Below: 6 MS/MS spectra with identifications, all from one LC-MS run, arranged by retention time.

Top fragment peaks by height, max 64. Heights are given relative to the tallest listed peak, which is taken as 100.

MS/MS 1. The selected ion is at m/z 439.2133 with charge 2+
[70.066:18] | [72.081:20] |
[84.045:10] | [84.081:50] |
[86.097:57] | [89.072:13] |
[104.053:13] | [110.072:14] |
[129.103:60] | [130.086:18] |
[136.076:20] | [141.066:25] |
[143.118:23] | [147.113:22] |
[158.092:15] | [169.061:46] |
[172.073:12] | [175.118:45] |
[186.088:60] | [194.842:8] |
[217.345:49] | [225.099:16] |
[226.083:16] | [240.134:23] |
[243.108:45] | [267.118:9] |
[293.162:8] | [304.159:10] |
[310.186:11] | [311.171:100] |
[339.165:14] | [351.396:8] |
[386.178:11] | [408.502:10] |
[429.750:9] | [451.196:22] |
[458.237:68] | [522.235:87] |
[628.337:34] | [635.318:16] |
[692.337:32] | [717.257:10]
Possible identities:
1. ANGLAM(ox)ER: 99%
Calculated monoisotopic mass: 876.4124 Da; Explained intensity: 53%; Protein: Arf-GAP with GTPase, ANK repeat and PH domain-containing protein 3 (Agap3, Q8VHH5); Observed mass: 876.412 Da; Stretches of unproven order: A1-N2
What each peak is:
y4: 522.235
y4-CH4SO: 458.237
b2: 186.088
imm L/I: 86.097
b2-NH3: 169.061
b3: 243.108
y1: 175.118
y6-CH4SO: 628.337
y6: 692.337
y3: 451.196
b3-H2O: 225.099
y5: 635.318
b3-NH3: 226.083
a2: 158.092
b4-NH3: 339.165
imm M: 104.053
int NG: 172.073
y2: 304.159
imm E-H2O: 84.045

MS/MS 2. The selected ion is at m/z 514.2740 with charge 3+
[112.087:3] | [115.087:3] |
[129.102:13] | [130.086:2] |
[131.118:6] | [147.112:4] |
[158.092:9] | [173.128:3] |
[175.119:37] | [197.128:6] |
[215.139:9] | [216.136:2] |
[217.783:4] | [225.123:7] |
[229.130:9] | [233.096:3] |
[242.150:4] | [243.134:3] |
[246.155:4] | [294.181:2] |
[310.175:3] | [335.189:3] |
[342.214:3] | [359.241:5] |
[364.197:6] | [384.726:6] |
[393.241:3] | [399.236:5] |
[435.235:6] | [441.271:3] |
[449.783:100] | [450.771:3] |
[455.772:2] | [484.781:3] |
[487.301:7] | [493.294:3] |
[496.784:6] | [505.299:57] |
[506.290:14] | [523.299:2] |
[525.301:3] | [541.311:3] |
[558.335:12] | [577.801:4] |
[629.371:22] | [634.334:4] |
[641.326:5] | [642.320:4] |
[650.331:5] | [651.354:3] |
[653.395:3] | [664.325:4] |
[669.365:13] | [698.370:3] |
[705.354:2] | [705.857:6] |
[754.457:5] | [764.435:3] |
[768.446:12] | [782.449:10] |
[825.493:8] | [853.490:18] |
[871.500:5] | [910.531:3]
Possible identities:
1. LQEMESAVKSKYK: 90%
Calculated monoisotopic mass: 1539.7967 Da; Explained intensity: 12%; Protein: Myosin-9 (Myh9, Q8VDD5); Observed mass: 1539.800 Da; Stretches of unproven order: L1-Q2, E3-E5, S6-V8, S10-K11
What each peak is:
y1-H2O: 129.102
b2-NH3: 225.123
y12-NH3++: 705.857
y11++: 650.331
y11-H2O++: 641.326
y1: 147.112
b2: 242.150
y4: 525.301
y5: 653.395
y8: 910.531
y2: 310.175
y12-H2O++: 705.354
y8++: 455.772
y1-NH3: 130.086
Looks chimeric with: ELRAAQLAR, charge 2, m/z 514.30; its peaks: y1 175.119, b2 243.134, y2 246.155, y3 359.241, b3 399.236, y4 487.301, b5 541.311, y5 558.335, y6 629.371, b6 669.365, b7 782.449, b8 853.490

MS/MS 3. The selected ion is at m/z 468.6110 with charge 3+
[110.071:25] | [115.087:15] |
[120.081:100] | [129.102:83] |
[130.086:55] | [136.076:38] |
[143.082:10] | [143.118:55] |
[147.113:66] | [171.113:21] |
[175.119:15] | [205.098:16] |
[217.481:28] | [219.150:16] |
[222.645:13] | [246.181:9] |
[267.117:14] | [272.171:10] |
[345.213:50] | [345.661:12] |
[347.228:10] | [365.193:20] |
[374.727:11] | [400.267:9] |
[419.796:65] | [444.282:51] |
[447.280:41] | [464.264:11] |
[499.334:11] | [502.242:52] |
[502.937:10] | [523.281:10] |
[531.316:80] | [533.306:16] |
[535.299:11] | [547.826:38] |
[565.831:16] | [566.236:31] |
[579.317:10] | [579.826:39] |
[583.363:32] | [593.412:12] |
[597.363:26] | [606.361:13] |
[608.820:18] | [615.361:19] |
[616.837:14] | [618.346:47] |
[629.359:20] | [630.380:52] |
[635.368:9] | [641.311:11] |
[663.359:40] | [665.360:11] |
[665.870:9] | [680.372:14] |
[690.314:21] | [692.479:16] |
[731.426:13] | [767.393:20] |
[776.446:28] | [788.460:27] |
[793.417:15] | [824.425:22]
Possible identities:
1. FM(ox)RDPIRILVK: 90%
Calculated monoisotopic mass: 1402.8119 Da; Explained intensity: 36%; Observed mass: 1402.811 Da; Stretches of unproven order: F1-D4, P5-I8
What each peak is:
imm F: 120.081
y1-H2O: 129.102
y1: 147.113
y7++: 419.796
y1-NH3: 130.086
b4-CH4SO: 502.242
precursor-CH4SO+++: 447.280
b9++: 579.826
b4: 566.236
b10++: 629.359
int PIRILV: 692.479
a2: 267.117
int PIRIL: 593.412
b8++: 523.281
y2: 246.181
Looks chimeric with: LNHVAAGLVSPSLK, charge 3, m/z 469.28; its peaks: y3 347.228, b3 365.193, y4 444.282, b4 464.264, y5 531.316, b5 535.299, y6 630.380, b7 663.359

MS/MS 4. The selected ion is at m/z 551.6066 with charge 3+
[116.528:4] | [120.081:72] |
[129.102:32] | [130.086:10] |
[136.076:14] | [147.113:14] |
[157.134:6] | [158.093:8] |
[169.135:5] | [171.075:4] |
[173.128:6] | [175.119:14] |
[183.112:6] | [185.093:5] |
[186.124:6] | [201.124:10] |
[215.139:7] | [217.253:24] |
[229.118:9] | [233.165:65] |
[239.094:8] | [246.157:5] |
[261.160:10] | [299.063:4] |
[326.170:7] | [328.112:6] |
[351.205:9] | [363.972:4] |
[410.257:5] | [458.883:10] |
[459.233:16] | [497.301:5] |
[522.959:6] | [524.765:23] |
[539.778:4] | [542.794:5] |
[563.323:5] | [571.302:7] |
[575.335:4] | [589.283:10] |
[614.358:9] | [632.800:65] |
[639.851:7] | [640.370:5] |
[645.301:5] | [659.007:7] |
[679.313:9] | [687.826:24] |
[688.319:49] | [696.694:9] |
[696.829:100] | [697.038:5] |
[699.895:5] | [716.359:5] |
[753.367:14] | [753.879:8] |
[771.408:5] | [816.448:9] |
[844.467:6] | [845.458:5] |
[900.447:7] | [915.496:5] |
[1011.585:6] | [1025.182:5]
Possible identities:
1. FIQSEMSEAVERAR: 99%
Calculated monoisotopic mass: 1651.7988 Da; Explained intensity: 58%; Protein: Protein PRRC2B (Prrc2b, Q7TPM1); Observed mass: 1651.798 Da; Stretches of unproven order: M6-E8, A9-R12
What each peak is:
y12++: 696.829
imm F: 120.081
a2: 233.165
y11++: 632.800
y12-NH3++: 688.319
y12-H2O++: 687.826
y9++: 524.765
y1: 175.119
y13++: 753.367
y10++: 589.283
b2: 261.160
int VE-CO: 201.124
y6++: 351.205
int VE: 229.118
y1-NH3: 158.093
y8-NH3: 900.447
y2: 246.157

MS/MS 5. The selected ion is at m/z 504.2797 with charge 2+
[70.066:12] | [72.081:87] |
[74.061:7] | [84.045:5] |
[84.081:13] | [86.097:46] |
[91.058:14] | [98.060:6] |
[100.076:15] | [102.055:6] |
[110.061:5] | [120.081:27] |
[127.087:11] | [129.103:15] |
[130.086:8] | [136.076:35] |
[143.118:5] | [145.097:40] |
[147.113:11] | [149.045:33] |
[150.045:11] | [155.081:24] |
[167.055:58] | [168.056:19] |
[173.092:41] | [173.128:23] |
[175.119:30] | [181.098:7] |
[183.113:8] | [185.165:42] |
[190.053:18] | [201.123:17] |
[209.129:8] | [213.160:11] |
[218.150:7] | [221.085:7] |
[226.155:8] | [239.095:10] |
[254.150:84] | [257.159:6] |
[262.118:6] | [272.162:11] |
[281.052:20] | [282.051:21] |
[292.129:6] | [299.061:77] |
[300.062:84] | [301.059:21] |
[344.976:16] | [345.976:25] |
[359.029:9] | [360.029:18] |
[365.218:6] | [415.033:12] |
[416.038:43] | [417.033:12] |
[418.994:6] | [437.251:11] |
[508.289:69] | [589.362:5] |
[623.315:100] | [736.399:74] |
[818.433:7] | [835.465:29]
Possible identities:
1. ATVIDAYVR: 99%
Calculated monoisotopic mass: 1006.5447 Da; Explained intensity: 52%; Protein: Transcription initiation factor TFIID subunit 1 (Taf1, Q80UV9); Observed mass: 1006.545 Da; Stretches of unproven order: A1-T2, Y7-V8
What each peak is:
y5: 623.315
imm V: 72.081
b3-H2O: 254.150
y6: 736.399
y4: 508.289
imm L/I: 86.097
int VI-CO: 185.165
b2: 173.092
a2: 145.097
imm Y: 136.076
y1: 175.119
y7: 835.465
b2-H2O: 155.081
int TV-CO: 173.128
int TV: 201.123
b3: 272.162
y3: 437.251
int VI: 213.160
int TV-H2O: 183.113
imm T: 74.061
y2-NH3: 257.159

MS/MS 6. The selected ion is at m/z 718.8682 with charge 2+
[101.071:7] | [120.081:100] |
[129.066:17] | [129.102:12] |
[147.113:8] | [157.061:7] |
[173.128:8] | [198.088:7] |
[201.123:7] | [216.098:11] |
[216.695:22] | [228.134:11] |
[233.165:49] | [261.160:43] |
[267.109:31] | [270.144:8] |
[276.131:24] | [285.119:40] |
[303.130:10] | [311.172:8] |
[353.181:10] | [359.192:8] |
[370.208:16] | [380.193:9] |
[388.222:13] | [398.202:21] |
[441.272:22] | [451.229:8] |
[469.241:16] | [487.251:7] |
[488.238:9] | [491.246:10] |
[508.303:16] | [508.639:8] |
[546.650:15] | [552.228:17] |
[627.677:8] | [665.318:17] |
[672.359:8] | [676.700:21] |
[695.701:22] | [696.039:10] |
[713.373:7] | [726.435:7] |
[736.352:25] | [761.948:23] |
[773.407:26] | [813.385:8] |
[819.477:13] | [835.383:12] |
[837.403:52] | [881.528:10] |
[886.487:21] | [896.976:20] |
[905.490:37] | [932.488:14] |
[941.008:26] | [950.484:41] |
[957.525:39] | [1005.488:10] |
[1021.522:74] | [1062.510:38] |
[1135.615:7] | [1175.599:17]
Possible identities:
1. GASSIAITALM(ox)EEK: 99%
Calculated monoisotopic mass: 1435.7228 Da; Explained intensity: 39%; Protein: E3 ubiquitin-protein ligase RBBP6 (Rbbp6, P97868); Observed mass: 1435.722 Da; Stretches of unproven order: G1-A2, M11-E13
What each peak is:
y9: 1021.522
y7: 837.403
y8: 950.484
b4-H2O: 285.119
y9-CH4SO: 957.525
y7-CH4SO: 773.407
y6: 736.352
y8-CH4SO: 886.487
b5-H2O: 398.202
y4: 552.228
b2: 129.066
y5: 665.318
b6-H2O: 469.241
y1-H2O: 129.102
b3: 216.098
b4: 303.130
y4-CH4SO: 488.238
int ASSI: 359.192
y1: 147.113
y6-CH4SO: 672.359
b6: 487.251
a2: 101.071
b3-H2O: 198.088

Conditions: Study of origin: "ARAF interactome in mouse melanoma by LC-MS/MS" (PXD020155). Sampled organism(s): Mus musculus. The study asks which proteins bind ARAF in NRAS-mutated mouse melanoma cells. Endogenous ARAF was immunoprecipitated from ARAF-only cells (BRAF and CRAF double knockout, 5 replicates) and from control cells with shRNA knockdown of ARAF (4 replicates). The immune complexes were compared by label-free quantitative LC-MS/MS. Sample conditions: strain: NRAS-mutated mouse melanoma cells; material: cultured melanoma cells; medium: HAM F-12 with 10% fetal bovine serum; extract: anti-ARAF immunoprecipitation, on-bead tryptic digest. The proteins underwent trypsin digestion. Which instrument and fragmentation? Q Exactive HF-X and HCD.